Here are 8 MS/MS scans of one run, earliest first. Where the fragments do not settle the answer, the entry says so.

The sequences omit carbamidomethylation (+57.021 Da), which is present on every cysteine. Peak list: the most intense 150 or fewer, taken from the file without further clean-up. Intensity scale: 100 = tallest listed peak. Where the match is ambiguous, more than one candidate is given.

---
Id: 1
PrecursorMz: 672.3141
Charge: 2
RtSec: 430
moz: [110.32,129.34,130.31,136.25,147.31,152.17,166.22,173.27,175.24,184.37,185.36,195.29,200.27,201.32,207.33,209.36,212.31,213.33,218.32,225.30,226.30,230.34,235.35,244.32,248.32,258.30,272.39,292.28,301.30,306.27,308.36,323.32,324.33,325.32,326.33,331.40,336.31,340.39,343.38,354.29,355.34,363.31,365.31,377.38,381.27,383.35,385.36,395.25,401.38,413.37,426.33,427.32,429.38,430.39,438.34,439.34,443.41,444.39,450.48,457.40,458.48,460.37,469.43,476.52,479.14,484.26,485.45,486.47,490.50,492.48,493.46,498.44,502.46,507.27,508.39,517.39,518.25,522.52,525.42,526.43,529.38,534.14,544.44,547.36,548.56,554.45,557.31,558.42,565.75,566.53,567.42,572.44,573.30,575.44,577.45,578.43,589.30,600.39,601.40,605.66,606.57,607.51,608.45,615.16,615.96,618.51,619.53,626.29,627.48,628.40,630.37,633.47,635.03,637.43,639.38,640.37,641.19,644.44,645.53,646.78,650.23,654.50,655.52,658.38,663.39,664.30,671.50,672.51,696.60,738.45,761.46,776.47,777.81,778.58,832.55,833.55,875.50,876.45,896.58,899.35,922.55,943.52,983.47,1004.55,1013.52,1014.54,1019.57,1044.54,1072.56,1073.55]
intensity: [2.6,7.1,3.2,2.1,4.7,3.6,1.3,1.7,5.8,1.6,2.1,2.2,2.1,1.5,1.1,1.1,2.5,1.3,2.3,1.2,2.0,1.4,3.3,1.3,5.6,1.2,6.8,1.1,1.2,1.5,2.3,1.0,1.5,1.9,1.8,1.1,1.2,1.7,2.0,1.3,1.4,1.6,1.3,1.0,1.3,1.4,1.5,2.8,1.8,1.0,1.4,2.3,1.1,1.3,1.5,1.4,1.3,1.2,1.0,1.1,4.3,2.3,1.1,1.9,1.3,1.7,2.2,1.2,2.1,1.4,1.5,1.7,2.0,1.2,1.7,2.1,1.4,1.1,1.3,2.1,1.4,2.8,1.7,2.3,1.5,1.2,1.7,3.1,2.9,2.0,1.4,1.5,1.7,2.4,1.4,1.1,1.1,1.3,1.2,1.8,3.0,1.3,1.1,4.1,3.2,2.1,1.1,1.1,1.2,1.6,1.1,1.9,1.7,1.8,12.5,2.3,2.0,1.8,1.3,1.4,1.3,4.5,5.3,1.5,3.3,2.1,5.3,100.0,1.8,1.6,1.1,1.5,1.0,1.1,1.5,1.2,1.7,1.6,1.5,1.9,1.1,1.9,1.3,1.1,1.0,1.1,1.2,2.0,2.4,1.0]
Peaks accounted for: 147.31 [y1 +K] | 218.32 [y2 +A] | 331.40 [y3 +L] | 460.37 [y4 +E] | 575.44 [y5 +N(+0.98)] | 738.45 [y6 +Y] | 875.50 [y7 +H] | 1004.55 [y8 +E] | 212.31 [b2 +NP] | 340.39 [b3 +Q] | 469.43 [b4 +E] | 1013.52 [b8] | 129.34 [y1-18] | 195.29 [b2-17] | 323.32 [b3-17] | 184.37 [a2] | 110.32 [Imm-H] | 136.25 [Imm-Y]
What it could be:
* NPQEHYN(+0.98)ELAK (almost certain, 98%)
Calculated mass: 1342.6153 Da | Error: -1.3 ppm | Explained intensity: 10% | Cleavages seen: 9 of 10 | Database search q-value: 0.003 | Protein: Phosphoglucomutase (pgm, P36938) | Organism: Escherichia coli | Residues the ladder does not order: N1-P2

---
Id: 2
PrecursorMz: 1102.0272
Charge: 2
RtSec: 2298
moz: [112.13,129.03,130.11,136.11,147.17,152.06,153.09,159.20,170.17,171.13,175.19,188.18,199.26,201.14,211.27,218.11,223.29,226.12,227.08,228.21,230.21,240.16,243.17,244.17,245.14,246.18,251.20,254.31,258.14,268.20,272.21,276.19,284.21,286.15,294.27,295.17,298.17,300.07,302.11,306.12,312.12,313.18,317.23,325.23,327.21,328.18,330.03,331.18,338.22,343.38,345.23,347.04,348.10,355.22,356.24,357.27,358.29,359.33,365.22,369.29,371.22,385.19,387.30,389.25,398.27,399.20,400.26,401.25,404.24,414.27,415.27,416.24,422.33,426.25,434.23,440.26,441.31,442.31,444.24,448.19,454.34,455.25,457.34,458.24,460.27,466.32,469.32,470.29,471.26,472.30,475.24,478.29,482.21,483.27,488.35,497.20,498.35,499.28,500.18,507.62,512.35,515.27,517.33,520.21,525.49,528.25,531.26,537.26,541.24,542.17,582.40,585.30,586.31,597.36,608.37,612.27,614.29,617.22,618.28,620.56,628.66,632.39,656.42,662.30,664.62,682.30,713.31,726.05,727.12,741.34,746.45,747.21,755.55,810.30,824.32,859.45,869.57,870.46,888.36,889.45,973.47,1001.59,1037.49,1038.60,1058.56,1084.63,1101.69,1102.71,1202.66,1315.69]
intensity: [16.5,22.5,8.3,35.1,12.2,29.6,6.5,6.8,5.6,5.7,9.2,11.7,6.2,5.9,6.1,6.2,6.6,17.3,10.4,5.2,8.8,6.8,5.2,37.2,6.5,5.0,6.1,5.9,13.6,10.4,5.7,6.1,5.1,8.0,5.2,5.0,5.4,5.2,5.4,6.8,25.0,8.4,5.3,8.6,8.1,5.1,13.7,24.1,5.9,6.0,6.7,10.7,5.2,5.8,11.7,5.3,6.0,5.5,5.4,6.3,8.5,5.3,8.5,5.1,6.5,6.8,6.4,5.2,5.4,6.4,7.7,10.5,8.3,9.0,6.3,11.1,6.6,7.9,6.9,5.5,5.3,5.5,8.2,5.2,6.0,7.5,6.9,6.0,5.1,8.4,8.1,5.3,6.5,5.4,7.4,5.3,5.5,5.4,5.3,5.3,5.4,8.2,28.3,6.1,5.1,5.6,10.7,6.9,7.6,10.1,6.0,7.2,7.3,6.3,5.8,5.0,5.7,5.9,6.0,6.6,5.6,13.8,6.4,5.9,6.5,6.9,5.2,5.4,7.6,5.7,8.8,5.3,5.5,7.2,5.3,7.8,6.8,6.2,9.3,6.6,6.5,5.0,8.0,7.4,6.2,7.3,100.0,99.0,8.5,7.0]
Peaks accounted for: 147.17 [y1 +K] | 244.17 [y2 +P] | 331.18 [y3 +S] | 460.27 [y4 +E] | 517.33 [y5 +G] | 632.39 [y6 +N(+0.98)] | 746.45 [y7 +N] | 859.45 [y8 +L] | 1202.66 [y11 +NTQ] | 1315.69 [y12 +L] | 276.19 [b3 +GSM] | 347.04 [b4 +A] | 434.23 [b5 +S] | 888.36 [b9] | 1001.59 [b10 +L] | 129.03 [y1-18] | 226.12 [y2-18] | 258.14 [b3-18] | 416.24 [b5-18] | 515.27 [b6-18] | 586.31 [b7-18] | 889.45 [b9+i]
What it could be:
* GSMASVAFHLNTQLNN(+0.98)GESPK (almost certain, 98%)
Calculated mass: 2202.0375 Da | Error: +1.1 ppm | Explained intensity: 20% | Cleavages seen: 13 of 20 | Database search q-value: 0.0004 | Protein: ADP-L-glycero-D-manno-heptose-6-epimerase (hldD, P67911) | Organism: Escherichia coli | Residues the ladder does not order: G1-M3, V6-H9, N11-Q13

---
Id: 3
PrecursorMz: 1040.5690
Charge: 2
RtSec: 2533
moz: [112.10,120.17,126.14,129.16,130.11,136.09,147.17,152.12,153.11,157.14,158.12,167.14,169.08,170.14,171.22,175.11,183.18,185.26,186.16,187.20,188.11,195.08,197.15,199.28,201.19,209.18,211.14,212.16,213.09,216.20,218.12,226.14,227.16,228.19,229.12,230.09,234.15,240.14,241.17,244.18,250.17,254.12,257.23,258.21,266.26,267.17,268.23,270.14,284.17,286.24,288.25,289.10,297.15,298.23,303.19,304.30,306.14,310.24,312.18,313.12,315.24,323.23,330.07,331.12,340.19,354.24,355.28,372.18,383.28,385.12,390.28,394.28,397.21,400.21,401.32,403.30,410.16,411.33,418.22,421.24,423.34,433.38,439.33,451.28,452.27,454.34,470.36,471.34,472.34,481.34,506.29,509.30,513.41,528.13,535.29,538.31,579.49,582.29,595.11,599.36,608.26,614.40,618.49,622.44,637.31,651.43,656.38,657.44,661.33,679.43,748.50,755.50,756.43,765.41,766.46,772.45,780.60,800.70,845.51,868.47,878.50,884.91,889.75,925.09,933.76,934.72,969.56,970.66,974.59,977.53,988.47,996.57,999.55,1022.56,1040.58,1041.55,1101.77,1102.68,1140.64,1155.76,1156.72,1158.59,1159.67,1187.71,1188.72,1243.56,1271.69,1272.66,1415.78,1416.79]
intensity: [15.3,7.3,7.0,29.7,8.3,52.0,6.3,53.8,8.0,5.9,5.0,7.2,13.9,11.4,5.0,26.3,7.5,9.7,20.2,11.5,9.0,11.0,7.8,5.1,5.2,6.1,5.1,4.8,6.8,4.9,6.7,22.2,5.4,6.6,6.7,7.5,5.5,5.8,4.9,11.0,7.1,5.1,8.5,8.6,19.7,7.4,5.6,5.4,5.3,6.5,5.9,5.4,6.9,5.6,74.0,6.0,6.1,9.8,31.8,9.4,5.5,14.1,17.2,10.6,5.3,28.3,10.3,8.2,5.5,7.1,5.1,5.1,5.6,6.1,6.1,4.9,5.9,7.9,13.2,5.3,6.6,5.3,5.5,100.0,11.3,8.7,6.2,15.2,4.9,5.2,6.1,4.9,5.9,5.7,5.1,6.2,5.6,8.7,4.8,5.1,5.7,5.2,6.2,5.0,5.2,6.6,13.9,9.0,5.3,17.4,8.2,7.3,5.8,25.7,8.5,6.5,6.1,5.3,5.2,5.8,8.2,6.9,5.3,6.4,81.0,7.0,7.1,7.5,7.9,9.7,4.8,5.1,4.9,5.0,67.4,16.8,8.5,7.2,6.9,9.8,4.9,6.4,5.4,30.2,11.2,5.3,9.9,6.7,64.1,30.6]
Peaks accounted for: 175.11 [y1 +R] | 303.19 [y3 +GA] | 418.22 [y4 +N(+0.98)] | 765.41 [y7 +PSY] | 878.50 [y8 +I] | 977.53 [y9 +V] | 1187.71 [y11 +PI] | 1415.78 [y13 +PM] | 933.76 [y18^2] | 312.18 [b3 +LTP] | 157.14 [y1-18] | 228.19 [y2-18] | 229.12 [y2-17] | 400.21 [y4-18] | 197.15 [b2-18] | 284.17 [a3] | 509.30 [a6] | 136.09 [Imm-Y] | 766.46 [y7+i] | 1188.72 [y11+i] | 1416.79 [y13+i]
What it could be:
* LTPPAGKPMPIVIPSYN(+0.98)GAR (almost certain, 98%)
Calculated mass: 2079.1187 Da | Error: +2.3 ppm | Explained intensity: 30% | Cleavages seen: 10 of 19 | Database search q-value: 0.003 | Protein: Uncharacterized protein YbiB (ybiB, P30177) | Organism: Escherichia coli | Residues the ladder does not order: L1-T2, P4-K7, P8-M9, P10-I11, P14-Y16, G18-A19

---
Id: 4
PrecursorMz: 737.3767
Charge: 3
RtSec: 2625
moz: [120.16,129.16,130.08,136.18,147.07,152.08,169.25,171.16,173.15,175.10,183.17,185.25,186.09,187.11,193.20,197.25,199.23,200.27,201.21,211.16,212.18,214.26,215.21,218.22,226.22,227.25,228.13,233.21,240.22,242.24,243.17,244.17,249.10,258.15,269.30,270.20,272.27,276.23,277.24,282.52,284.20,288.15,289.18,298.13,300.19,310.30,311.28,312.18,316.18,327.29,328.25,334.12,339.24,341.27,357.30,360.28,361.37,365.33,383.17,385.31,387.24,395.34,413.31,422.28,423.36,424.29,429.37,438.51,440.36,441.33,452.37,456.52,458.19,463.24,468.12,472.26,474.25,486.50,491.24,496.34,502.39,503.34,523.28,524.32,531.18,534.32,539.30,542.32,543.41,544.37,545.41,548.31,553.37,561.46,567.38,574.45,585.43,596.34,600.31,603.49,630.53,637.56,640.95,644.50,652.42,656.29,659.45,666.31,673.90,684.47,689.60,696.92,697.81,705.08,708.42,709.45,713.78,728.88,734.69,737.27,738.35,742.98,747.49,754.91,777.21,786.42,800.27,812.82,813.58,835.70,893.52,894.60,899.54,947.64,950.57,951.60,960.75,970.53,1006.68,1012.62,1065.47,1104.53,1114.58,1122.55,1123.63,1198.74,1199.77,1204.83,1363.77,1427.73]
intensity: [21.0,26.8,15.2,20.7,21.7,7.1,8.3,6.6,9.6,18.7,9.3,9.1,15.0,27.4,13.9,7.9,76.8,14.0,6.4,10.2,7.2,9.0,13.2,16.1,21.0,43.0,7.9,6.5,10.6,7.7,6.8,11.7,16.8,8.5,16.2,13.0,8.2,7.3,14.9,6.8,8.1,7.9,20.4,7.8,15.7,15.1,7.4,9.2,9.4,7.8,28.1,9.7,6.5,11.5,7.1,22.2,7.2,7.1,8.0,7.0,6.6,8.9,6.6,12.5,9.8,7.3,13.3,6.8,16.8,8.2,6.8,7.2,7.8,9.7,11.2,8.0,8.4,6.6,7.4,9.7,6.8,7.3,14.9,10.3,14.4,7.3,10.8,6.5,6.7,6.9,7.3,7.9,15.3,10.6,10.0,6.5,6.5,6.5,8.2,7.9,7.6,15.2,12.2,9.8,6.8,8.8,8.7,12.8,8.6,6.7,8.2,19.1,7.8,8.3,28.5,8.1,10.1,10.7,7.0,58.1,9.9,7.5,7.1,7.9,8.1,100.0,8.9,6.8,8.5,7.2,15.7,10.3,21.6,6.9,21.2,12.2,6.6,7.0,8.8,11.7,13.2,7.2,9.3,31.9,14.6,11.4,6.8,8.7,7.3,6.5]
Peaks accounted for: 147.07 [y1 +K] | 218.22 [y2 +A] | 289.18 [y3 +A] | 360.28 [y4 +A] | 523.28 [y5 +Y] | 708.42 [y7 +AN] | 893.52 [y9 +GQ] | 950.57 [y10 +G] | 1065.47 [y11 +N(+0.98)] | 1122.55 [y12 +G] | 1427.73 [y15 +GTM(+15.99)] | 813.58 [y17^2 +VV] | 227.25 [b2 +II] | 328.25 [b3 +T] | 585.43 [b6 +IGS] | 684.47 [b7 +V] | 659.45 [b14^2] | 129.16 [y1-18] | 310.30 [b3-18] | 567.38 [b6-18] | 199.23 [a2] | 413.31 [a4] | 136.18 [Imm-Y] | 361.37 [y4+i] | 709.45 [y7+i] | 894.60 [y9+i] | 951.60 [y10+i] | 1123.63 [y12+i]
What it could be:
* IITIGSVVGTM(+15.99)GN(+0.98)GGQANYAAAK (highly likely, 95%)
Calculated mass: 2209.1049 Da | Error: +1.5 ppm | Explained intensity: 28% | Cleavages seen: 15 of 22 | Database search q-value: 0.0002 | Protein: 3-oxoacyl-[acyl-carrier-protein] reductase FabG (fabG, P0AEK2) | Organism: Escherichia coli | Residues the ladder does not order: I4-S6, G9-M11, G15-Q16, A17-N18

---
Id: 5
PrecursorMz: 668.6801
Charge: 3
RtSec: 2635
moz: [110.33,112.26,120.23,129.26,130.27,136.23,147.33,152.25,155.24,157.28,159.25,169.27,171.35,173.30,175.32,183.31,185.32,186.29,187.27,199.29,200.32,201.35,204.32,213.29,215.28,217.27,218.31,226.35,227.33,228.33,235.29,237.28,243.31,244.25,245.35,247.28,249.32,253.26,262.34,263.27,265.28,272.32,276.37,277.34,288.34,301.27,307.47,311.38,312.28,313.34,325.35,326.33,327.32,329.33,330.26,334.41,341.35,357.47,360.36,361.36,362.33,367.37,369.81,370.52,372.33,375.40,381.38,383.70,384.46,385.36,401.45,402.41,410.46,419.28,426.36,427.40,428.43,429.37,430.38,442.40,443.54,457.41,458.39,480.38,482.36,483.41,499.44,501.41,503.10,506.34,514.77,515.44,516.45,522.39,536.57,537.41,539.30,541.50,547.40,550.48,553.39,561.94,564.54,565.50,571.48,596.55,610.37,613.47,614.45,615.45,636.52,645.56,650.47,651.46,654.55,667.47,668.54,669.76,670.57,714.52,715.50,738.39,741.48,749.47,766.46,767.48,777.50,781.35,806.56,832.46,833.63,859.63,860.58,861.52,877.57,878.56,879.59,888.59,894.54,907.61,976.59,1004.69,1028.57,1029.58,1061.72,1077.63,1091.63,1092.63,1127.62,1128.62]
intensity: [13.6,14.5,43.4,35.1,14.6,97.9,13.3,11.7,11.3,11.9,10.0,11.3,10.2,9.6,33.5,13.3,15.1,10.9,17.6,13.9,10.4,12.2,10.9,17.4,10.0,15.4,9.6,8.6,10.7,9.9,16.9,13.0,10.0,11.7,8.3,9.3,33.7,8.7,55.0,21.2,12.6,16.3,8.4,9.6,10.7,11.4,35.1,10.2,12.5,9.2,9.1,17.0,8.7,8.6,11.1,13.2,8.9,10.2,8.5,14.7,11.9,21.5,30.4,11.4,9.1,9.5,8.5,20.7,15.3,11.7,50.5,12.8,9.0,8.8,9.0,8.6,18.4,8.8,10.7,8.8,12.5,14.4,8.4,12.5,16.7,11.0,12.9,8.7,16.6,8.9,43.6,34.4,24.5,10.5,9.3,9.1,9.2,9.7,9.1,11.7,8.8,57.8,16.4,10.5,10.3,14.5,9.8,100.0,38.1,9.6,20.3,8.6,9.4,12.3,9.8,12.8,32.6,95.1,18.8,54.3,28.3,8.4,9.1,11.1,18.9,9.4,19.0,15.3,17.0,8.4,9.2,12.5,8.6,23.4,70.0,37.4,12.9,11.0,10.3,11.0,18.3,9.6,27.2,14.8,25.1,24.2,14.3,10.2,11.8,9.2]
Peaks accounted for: 175.32 [y1 +R] | 288.34 [y2 +L] | 401.45 [y3 +I] | 613.47 [y5 +PD] | 307.47 [y5^2] | 714.52 [y6 +T] | 877.57 [y7 +Y] | 976.59 [y8 +V] | 1091.63 [y9 +D] | 367.37 [b3 +KTH] | 482.36 [b4 +N(+0.98)] | 610.37 [b5 +Q] | 766.46 [b7 +GV] | 457.41 [b8^2 +F] | 1028.57 [b9 +D] | 514.77 [b9^2] | 1127.62 [b10 +V] | 564.54 [b10^2] | 749.47 [b7-17] | 120.23 [Imm-F] | 136.23 [Imm-Y] | 402.41 [y3+i] | 614.45 [y5+i] | 715.50 [y6+i] | 767.48 [b7+i] | 878.56 [y7+i] | 1029.58 [b9+i] | 1092.63 [y9+i] | 1128.62 [b10+i]
What it could be:
* KTHN(+0.98)QGVFDVYTPDILR (highly likely, 85%)
* KTHNQ(+0.98)GVFDVYTPDILR (less likely, 10%)
The site of the modification is ambiguous.
Calculated mass: 2003.0112 Da | Error: +3.6 ppm | Explained intensity: 34% | Cleavages seen: 12 of 16 | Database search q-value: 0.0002 | Protein: Formate acetyltransferase 1 (pflB, P09373) | Organism: Escherichia coli | Residues the ladder does not order: K1-H3, G6-V7, P13-D14

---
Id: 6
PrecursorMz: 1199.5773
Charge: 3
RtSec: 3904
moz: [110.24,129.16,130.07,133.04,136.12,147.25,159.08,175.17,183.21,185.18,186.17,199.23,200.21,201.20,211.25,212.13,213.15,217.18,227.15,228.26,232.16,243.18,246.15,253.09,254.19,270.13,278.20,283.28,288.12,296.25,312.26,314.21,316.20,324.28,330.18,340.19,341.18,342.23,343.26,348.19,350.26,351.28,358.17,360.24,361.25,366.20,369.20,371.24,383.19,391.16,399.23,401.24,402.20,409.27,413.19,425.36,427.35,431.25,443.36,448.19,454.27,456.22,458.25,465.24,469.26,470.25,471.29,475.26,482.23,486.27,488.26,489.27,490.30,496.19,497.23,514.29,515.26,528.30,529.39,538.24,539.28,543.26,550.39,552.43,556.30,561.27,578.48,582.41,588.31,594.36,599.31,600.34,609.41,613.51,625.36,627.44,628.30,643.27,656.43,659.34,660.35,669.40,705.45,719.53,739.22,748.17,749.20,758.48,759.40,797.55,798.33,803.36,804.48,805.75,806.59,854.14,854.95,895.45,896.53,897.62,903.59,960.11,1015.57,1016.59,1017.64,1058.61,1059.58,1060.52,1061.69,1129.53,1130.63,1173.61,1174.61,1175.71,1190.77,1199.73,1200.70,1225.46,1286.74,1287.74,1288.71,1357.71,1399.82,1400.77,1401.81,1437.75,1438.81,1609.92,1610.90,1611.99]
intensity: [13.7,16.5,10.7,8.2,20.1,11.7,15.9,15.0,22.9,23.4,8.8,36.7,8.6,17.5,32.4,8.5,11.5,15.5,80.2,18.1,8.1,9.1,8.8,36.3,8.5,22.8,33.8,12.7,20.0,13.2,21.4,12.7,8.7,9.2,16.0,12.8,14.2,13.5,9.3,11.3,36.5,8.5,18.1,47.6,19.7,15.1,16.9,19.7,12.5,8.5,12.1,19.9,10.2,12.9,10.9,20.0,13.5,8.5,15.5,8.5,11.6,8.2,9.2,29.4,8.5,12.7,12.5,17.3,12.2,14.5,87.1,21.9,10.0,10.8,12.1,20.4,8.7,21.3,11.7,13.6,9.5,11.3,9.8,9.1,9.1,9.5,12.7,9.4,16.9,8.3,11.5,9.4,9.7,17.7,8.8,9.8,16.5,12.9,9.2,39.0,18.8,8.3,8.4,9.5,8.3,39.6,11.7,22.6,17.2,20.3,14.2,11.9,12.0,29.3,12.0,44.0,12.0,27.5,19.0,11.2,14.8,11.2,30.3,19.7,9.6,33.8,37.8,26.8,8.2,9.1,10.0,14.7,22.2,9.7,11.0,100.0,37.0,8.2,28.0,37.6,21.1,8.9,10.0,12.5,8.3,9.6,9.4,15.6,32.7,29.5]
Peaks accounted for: 147.25 [y1 +K] | 278.20 [y2 +M] | 488.26 [y4 +PI] | 803.36 [y6 +WE] | 1015.57 [y8 +PD] | 1130.63 [y9 +D] | 213.15 [b2 +VI] | 350.26 [b3 +H] | 465.24 [b4 +D] | 1437.75 [b12] | 719.53 [b12^2] | 854.14 [b15^2 +PGD] | 903.59 [b16^2 +V] | 960.11 [b17^2 +L] | 129.16 [y1-18] | 599.31 [y5-18] | 185.18 [a2] | 550.39 [a5] | 110.24 [Imm-H] | 159.08 [Imm-W] | 351.28 [b3+i] | 489.27 [y4+i] | 1016.59 [y8+i] | 1438.81 [b12+i]
What it could be:
* VIHDISEMNRIEPGDVLVTDMTDPDWEPIMK picked at isotope +1 (highly likely, 85%)
* anything else (less likely, 15%)
Calculated mass: 3594.7044 Da | Explained intensity: 19% | Cleavages seen: 13 of 30 | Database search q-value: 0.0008 | Protein: Phosphoenolpyruvate synthase (ppsA, P23538) | Organism: Escherichia coli | Residues the ladder does not order: V1-I2, I5-E12, P13-D15, V18-T22, P24-D25, W26-E27, P28-I29

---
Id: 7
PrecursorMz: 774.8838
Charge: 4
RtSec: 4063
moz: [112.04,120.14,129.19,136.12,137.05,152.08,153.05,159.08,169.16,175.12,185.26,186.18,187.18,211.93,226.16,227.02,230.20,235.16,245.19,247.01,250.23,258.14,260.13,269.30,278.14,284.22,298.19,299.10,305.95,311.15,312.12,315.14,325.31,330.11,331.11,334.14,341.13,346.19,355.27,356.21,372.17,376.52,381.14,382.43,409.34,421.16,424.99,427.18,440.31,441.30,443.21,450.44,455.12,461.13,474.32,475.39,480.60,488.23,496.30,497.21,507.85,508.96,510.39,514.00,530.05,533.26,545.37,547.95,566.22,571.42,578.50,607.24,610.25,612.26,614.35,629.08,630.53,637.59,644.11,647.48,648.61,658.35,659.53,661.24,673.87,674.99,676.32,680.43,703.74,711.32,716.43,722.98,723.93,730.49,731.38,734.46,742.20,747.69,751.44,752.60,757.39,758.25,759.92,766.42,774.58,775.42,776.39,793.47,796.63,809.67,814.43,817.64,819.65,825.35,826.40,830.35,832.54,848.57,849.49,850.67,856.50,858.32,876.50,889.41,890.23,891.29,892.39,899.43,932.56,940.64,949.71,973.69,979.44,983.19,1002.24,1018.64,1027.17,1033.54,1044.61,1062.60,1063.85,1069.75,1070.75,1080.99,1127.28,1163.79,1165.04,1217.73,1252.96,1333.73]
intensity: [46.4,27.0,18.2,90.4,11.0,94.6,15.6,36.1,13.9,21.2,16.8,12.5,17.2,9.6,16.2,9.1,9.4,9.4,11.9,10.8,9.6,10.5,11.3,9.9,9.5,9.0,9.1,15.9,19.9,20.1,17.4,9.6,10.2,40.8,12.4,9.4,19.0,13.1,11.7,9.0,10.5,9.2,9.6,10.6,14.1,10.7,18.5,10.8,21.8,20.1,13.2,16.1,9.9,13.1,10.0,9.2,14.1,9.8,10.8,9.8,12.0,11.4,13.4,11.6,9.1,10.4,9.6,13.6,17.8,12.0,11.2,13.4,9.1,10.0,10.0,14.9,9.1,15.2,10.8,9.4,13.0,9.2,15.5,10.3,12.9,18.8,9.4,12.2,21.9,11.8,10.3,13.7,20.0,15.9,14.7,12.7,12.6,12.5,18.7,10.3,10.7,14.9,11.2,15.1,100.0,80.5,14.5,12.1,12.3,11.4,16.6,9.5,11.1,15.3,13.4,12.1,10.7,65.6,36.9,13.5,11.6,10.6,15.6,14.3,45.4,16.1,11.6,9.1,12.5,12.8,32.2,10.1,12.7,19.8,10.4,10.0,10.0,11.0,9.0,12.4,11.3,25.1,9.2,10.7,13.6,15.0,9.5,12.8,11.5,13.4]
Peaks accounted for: 175.12 [y1 +R] | 680.43 [y6] | 751.44 [y7 +A] | 848.57 [y8 +P] | 949.71 [y9 +T] | 1062.60 [y10 +L] | 1163.79 [y11 +T] | 1333.73 [y13 +GL] | 247.01 [b2 +DM] | 629.08 [b6] | 890.23 [b8 +FN] | 120.14 [Imm-F] | 159.08 [Imm-W] | 752.60 [y7+i] | 849.49 [y8+i] | 891.29 [b8+i]
What it could be:
* DMHSGTFNPQDFAWQGLTLTPAAAIHIR picked at isotope +1 (more likely than not, 75%)
* DMHSGTFN(+0.98)PQDFAWQGLTLTPAAAIHIR (less likely, 15%)
A deamidated peptide is hard to tell from a heavier isotope of the unmodified one.
Protein: Iron-sulfur cluster assembly protein SufA (sufA, P77667) | Organism: Escherichia coli

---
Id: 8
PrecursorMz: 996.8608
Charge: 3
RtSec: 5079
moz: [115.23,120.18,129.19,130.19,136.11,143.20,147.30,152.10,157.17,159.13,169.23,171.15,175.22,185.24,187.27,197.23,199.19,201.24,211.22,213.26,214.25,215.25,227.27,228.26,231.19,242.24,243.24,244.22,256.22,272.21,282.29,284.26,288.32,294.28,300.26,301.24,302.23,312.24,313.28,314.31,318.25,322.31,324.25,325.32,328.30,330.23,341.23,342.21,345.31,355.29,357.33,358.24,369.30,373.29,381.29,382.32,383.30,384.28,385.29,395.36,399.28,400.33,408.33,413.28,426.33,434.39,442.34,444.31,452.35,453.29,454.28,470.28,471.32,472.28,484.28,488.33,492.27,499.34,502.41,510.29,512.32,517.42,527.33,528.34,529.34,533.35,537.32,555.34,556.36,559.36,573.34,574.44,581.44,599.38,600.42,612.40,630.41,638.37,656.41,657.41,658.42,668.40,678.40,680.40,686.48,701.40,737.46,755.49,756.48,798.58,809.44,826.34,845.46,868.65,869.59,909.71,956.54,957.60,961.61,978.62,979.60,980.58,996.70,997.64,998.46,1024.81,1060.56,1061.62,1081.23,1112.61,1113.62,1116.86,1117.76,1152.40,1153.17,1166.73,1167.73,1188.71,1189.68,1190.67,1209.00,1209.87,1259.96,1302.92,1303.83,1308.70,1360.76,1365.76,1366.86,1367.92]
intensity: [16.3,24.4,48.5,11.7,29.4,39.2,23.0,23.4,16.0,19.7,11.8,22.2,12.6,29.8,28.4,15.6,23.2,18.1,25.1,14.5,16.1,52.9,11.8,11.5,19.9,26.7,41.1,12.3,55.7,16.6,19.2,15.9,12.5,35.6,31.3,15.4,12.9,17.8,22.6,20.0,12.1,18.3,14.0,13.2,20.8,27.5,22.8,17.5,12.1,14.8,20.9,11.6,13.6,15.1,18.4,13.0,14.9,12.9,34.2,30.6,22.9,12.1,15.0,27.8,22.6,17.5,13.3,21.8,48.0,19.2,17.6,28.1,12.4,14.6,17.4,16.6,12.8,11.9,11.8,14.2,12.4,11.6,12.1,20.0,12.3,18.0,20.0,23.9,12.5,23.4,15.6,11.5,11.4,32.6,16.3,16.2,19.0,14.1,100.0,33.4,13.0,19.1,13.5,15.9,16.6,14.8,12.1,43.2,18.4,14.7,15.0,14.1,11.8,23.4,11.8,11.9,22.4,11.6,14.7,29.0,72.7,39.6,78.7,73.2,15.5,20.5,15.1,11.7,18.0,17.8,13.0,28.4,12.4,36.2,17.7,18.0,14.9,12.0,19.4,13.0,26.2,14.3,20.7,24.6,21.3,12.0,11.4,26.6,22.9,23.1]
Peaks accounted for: 294.28 [y2 +FK] | 395.36 [y3 +T] | 452.35 [y4 +G] | 599.38 [y5 +F] | 300.26 [y5^2] | 656.41 [y6 +G] | 755.49 [y7 +V] | 868.65 [y8 +L] | 1166.73 [y11 +AVQ] | 1360.76 [y13 +GD(+21.98)] | 909.71 [y17^2] | 1024.81 [y19^2 +TE] | 1081.23 [y20^2 +I] | 1116.86 [y21^2 +A] | 1152.40 [y22^2 +A] | 1209.00 [y23^2 +L] | 1302.92 [y25^2 +ST] | 143.20 [b2 +AA] | 256.22 [b3 +L] | 385.29 [b4 +E] | 472.28 [b5 +S] | 573.34 [b6 +T] | 129.19 [y1-18] | 638.37 [y6-18] | 978.62 [y9-18] | 979.60 [y9-17] | 555.34 [b6-18] | 668.40 [b7-18] | 686.48 [b7 or b14^2] | 120.18 [Imm-F] | 453.29 [y4+i] | 600.42 [y5+i] | 657.41 [y6+i] | 756.48 [y7+i] | 869.59 [y8+i] | 980.58 [y9-17+i] | 1167.73 [y11+i]
What it could be:
* AALESTLAAITESLKEGDAVQLVGFGTFK, carrying a sodium ion in place of a proton (+21.982 Da) at an undetermined site (highly likely, 90%)
Protein: DNA-binding protein HU-alpha (hupA, P0ACF2) | Organism: Escherichia coli

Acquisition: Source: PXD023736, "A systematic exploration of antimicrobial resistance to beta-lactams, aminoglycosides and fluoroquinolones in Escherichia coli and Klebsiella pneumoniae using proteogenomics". Sample origin: Escherichia coli. Overnight Mueller-Hinton II broth cultures pelleted; lysis in deoxycholate buffer with heat and sonication, reduction, alkylation, acetone precipitation, trypsin digestion; nano-LC C18 90-min gradient, Orbitrap Fusion Lumos DDA, HCD with ion trap MS/MS. Sample details: material: cell pellet; medium: Mueller-Hinton II broth; time: overnight culture. The digestion used trypsin. Spectra were acquired by HCD fragmentation; the instrument was Orbitrap Fusion Lumos. Fragment masses are of low resolution, good to about 0.5 m/z.